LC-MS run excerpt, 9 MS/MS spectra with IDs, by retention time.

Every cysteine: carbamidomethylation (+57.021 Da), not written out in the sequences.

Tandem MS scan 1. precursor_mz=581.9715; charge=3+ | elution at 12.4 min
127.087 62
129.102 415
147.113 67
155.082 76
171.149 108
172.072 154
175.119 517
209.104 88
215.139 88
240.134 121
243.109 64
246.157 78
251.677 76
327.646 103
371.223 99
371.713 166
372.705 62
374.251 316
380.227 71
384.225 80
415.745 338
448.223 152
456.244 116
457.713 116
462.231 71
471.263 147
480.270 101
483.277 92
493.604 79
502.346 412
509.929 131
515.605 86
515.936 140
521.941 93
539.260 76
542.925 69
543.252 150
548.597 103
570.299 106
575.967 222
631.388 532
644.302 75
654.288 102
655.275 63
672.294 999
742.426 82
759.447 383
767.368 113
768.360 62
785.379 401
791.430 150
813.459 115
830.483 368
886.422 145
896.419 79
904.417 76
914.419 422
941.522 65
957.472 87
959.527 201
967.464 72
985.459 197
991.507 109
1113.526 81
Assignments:
175.119	y(1)
374.251	y(3)
502.346	y(4)
251.677	y(4)^2+
631.388	y(5)
759.447	y(6)
380.227	y(6)^2+
830.483	y(7)
415.745	y(7)^2+
959.527	y(8)
480.270	y(8)^2+
543.252	b(4)
672.294	b(5)
785.379	b(6)
914.419	b(7)
457.713	b(7)^2+
985.459	b(8)
1113.526	b(9)
742.426	y(6)-17
371.223	y(6)-18^2+
371.713	y(6)-17^2+
813.459	y(7)-17
941.522	y(8)-18
471.263	y(8)-18^2+
654.288	b(5)-18
655.275	b(5)-17
327.646	b(5)-18^2+
767.368	b(6)-18
768.360	b(6)-17
896.419	b(7)-18
644.302	a(5)
886.422	a(7)
575.967	prec-18^3+
Leading candidate: QREEEIEAQEKAKR
P(correct): 99%
Precursor error: +0.9 ppm

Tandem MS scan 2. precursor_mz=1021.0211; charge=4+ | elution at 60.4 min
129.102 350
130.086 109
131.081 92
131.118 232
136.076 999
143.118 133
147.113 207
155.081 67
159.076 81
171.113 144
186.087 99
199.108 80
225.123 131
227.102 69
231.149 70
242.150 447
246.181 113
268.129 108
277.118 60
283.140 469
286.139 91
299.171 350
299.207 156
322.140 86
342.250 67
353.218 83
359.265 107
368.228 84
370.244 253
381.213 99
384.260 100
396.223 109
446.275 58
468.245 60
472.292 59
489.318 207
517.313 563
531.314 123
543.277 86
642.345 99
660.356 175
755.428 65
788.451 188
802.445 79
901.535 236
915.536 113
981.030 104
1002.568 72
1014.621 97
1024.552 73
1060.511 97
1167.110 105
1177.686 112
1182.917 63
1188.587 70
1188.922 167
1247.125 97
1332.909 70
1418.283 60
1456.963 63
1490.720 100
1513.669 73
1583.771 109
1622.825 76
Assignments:
147.113	y(1)
246.181	y(2)
359.265	y(3)
531.314	y(5)
660.356	y(6)
788.451	y(7)
901.535	y(8)
1014.621	y(9)
1177.686	y(10)
1622.825	y(14)
981.030	y(17)^2+
1024.552	y(18)^2+
1188.587	y(31)^3+
299.207	b(3)
370.244	b(4)
517.313	b(5)
802.445	b(8)
915.536	b(9)
1002.568	b(10)
1060.511	b(19)^2+
129.102	y(1)-18
130.086	y(1)-17
642.345	y(6)-18
353.218	b(4)-17
299.171	b(6)-17^2+
342.250	a(4)
489.318	a(5)
143.118	internal GI-28
171.113	internal GI
199.108	internal PT
242.150	internal GIA
268.129	internal PTS-18
286.139	internal PTS
136.076	imm. Y
1188.922	y(31)^3+ isotope
Leading candidate: KGIAFPTSISVNNCVCHFSPLKSDQDYILKEGDLVK via the M+1 peak
P(correct): 85%
Lower-ranked matches: something else (prob. 15%)

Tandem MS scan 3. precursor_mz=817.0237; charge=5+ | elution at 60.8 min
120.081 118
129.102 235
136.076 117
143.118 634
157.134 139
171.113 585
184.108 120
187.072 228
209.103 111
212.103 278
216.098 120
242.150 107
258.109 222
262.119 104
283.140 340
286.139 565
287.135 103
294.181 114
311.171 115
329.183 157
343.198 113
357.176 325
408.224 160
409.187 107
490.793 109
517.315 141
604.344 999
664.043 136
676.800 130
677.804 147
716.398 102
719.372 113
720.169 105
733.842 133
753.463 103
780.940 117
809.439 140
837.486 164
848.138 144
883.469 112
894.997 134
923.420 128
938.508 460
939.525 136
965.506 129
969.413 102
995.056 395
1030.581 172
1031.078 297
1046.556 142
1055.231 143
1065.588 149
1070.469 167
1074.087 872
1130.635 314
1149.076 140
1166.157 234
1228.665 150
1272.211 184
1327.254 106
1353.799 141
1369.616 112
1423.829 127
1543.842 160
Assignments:
294.181	y(2)
408.224	y(3)
604.344	y(5)
719.372	y(6)
1423.829	y(12)
780.940	y(13)^2+
837.486	y(14)^2+
894.997	y(15)^2+
938.508	y(16)^2+
995.056	y(17)^2+
1030.581	y(18)^2+
1074.087	y(19)^2+
716.398	y(19)^3+
1130.635	y(20)^2+
1166.157	y(21)^2+
848.138	y(23)^3+
171.113	b(2)
286.139	b(3)
357.176	b(4)
129.102	y(1)-18
1543.842	y(13)-17
1065.588	y(19)-17^2+
143.118	a(2)
329.183	a(4)
184.108	internal PN-28
187.072	internal AD
209.103	internal AH
212.103	internal PN
216.098	internal TN
242.150	internal AVA
258.109	internal ADA
262.119	internal NF
283.140	internal PNA
287.135	internal TNA
311.171	internal PVN
343.198	internal ALSA
120.081	imm. F
1031.078	y(18)^2+ isotope
Leading candidate: VADALTNAVAHVDDM(ox)PNALSALSDLHAHKLRVDPVNFK
P(correct): 90%
Precursor error: -0.7 ppm

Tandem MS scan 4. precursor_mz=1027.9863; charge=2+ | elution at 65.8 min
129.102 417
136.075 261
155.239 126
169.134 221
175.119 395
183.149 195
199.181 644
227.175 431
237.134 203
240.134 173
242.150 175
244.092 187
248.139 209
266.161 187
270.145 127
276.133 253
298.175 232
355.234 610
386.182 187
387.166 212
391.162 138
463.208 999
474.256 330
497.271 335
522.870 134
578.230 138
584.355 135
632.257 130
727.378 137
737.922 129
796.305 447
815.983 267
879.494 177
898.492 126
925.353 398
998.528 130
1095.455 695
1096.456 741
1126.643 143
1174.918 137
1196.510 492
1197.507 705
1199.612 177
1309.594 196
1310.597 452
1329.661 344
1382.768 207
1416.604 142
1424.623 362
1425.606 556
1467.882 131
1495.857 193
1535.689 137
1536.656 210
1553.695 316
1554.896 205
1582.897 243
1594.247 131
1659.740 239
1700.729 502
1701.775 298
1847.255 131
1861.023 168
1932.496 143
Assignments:
175.119	y(1)
463.208	y(3)
578.230	y(4)
796.305	y(6)
925.353	y(7)
1095.455	y(9)
1196.510	y(10)
1309.594	y(11)
1424.623	y(12)
227.175	b(2)
355.234	b(3)
727.378	b(6)-18
998.528	b(9)-18
199.181	a(2)
391.162	internal FQD
1096.456	y(9) isotope
1197.507	y(10) isotope
1310.597	y(11) isotope
Leading candidate: LLQFQDLTGIESMDQCR via the M+1 peak
P(correct): 85%
Lower-ranked matches: something else (prob. 15%)

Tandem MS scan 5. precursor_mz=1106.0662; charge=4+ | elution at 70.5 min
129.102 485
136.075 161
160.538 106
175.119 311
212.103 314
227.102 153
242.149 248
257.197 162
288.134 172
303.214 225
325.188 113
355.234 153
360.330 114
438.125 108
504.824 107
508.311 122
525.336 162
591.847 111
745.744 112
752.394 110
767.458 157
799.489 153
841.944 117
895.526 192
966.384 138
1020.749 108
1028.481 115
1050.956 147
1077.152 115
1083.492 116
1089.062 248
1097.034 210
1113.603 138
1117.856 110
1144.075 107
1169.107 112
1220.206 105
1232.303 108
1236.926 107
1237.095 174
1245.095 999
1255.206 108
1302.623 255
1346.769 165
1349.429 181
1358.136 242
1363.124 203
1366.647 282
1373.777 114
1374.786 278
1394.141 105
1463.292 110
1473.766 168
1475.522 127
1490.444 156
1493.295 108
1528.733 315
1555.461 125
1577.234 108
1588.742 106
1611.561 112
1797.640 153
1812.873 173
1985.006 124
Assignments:
175.119	y(1)
303.214	y(2)
1097.034	y(17)^2+
1245.095	y(20)^2+
1302.623	y(21)^2+
1366.647	y(22)^2+
1528.733	y(25)^2+
242.149	b(2)
355.234	b(3)
525.336	b(5)
895.526	b(8)
1358.136	y(22)-17^2+
508.311	b(5)-17
1346.769	b(12)-18
325.188	internal PNI
136.075	imm. Y
Leading candidate: QILLGIQELLNEPNIQDPAQAEAYTIYCQNRVEYEKR via the M+1 peak
P(correct): 90%

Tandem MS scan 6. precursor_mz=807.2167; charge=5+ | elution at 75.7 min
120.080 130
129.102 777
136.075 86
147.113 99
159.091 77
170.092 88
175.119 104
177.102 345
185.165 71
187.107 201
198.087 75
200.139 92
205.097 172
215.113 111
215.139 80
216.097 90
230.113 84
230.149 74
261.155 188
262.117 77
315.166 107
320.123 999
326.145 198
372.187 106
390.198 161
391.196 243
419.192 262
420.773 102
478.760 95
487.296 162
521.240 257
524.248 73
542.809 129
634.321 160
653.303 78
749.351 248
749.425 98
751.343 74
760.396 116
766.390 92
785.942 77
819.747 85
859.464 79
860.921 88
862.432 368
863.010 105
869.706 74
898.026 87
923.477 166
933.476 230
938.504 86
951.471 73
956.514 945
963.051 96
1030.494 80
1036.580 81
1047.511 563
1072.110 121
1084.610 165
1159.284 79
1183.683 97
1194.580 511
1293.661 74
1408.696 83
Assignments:
175.119	y(1)
487.296	y(4)
760.396	y(7)
859.464	y(8)
956.514	y(9)
478.760	y(9)^2+
1084.610	y(10)
542.809	y(10)^2+
1183.683	y(11)
749.425	y(14)^2+
898.026	y(17)^2+
216.097	b(3)
372.187	y(7)-17^2+
938.504	y(9)-18
198.087	b(3)-18
326.145	b(4)-18
315.166	internal LSN
419.192	internal AFEA
120.080	imm. F
Leading candidate: GGTQVDTEIEEKDEETKAFEALLSNIVKPVASDIQAR via the M+1 peak
P(correct): 90%

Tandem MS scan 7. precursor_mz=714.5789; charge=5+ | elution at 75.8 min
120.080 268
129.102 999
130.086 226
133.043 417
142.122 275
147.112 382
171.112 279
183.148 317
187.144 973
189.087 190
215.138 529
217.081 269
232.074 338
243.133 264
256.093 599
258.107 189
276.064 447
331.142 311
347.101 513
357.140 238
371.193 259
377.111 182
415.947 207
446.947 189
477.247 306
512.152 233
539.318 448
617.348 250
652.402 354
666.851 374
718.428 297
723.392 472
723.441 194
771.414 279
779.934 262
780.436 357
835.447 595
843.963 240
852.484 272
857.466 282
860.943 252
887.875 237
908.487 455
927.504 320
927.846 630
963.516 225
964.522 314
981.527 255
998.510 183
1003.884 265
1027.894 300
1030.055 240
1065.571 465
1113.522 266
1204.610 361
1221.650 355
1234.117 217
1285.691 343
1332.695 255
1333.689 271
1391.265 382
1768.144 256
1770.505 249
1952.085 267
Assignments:
147.112	y(1)
477.247	y(4)
718.428	y(6)
1204.610	y(10)
1332.695	y(11)
666.851	y(11)^2+
723.392	y(12)^2+
779.934	y(13)^2+
843.963	y(14)^2+
908.487	y(15)^2+
1221.650	y(21)^2+
1285.691	y(22)^2+
857.466	y(22)^3+
927.504	y(24)^3+
215.138	b(2)
129.102	y(1)-18
130.086	y(1)-17
771.414	y(13)-17^2+
835.447	y(14)-17^2+
187.144	a(2)
331.142	internal CAV
347.101	internal DCA
371.193	internal LEQ
377.111	internal TDC
539.318	internal PLKAE
652.402	internal PLKAEL
133.043	imm. C(cam)
780.436	y(13)^2+ isotope
927.846	y(24)^3+ isotope
1333.689	y(11) isotope
Leading candidate: ITDCAVEPLKAELAELEQLIKDQQDKICAVK
P(correct): 90%
Precursor error: +1.5 ppm

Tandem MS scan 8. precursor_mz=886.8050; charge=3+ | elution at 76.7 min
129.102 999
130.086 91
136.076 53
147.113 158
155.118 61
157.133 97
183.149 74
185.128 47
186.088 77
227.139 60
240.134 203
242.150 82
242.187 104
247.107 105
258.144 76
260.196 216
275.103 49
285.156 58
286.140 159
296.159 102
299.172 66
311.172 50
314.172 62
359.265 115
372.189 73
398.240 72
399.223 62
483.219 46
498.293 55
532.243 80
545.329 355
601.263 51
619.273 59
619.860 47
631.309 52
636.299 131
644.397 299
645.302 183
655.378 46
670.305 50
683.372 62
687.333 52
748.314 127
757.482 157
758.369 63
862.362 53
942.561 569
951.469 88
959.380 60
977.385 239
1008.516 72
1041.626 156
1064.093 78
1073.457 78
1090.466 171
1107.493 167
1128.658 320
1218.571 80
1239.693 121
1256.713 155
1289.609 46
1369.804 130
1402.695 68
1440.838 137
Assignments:
147.113	y(1)
260.196	y(2)
359.265	y(3)
545.329	y(5)
644.397	y(6)
757.482	y(7)
942.561	y(9)
1041.626	y(10)
1128.658	y(11)
1256.713	y(12)
1369.804	y(13)
1440.838	y(14)
1064.093	y(20)^2+
275.103	b(2)
532.243	b(4)
619.273	b(5)
748.314	b(6)
862.362	b(7)
977.385	b(8)
1090.466	b(9)
1218.571	b(10)
1289.609	b(11)
645.302	b(11)^2+
1402.695	b(12)
951.469	b(17)^2+
129.102	y(1)-18
130.086	y(1)-17
242.187	y(2)-18
1239.693	y(12)-17
619.860	y(12)-18^2+
601.263	b(5)-18
959.380	b(8)-18
1073.457	b(9)-17
636.299	b(11)-18^2+
247.107	a(2)
157.133	internal AL-28
185.128	internal AL
186.088	internal GQ
240.134	internal EK-18
242.150	internal LQ
258.144	internal EK
285.156	internal VGQ
286.140	internal VGE
299.172	internal GQI
372.189	internal QSVG
398.240	internal VGQI
399.223	internal IVGE
136.076	imm. Y
Leading candidate: (pyro)-QYEKSENDLKALQSVGQIVGEVLK
P(correct): 99%
Precursor error: +0.7 ppm

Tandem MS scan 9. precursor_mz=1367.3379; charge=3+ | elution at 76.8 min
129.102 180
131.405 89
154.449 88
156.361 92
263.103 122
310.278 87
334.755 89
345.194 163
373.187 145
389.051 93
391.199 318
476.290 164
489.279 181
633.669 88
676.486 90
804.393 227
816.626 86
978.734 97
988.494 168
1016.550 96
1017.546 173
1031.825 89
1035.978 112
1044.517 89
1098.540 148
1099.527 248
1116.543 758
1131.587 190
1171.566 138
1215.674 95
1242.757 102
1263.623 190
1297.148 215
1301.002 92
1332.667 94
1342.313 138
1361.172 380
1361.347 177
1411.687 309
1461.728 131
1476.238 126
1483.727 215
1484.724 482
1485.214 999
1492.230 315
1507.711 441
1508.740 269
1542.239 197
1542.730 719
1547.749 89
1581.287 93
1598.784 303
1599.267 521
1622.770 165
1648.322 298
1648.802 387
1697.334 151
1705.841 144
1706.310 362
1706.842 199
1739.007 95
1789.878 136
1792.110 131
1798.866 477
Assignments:
489.279	y(4)
988.494	y(8)
1116.543	y(9)
1507.711	y(12)
1622.770	y(13)
1171.566	y(19)^2+
1263.623	y(21)^2+
1484.724	y(25)^2+
1542.239	y(26)^2+
1598.784	y(27)^2+
1648.322	y(28)^2+
1705.841	y(29)^2+
391.199	b(3)
804.393	b(7)
1016.550	b(9)
1131.587	b(10)
1492.230	b(26)^2+
1098.540	y(9)-18
1099.527	y(9)-17
1476.238	y(25)-17^2+
1697.334	y(29)-17^2+
1789.878	y(31)-17^2+
373.187	b(3)-18
1044.517	b(19)-17^2+
1483.727	b(26)-17^2+
1547.749	b(27)-17^2+
1361.347	prec-17^3+
263.103	internal FD
1017.546	b(9) isotope
1485.214	y(25)^2+ isotope
1542.730	y(26)^2+ isotope
Leading candidate: KFDLGQDVIDFTGHALALYRTDDYLDQPCLETVNR via the M+1 peak
P(correct): 90%

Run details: Biological source: Homo sapiens. Recorded for this sample: clinical group: histologically normal; time: fetal; material: ovary; extract: basic reversed-phase peptide fractionation; method: basic reversed-phase fractionation, LTQ Orbitrap Elite; fraction: 01. Cleaved with trypsin. How were the ions fragmented? By HCD.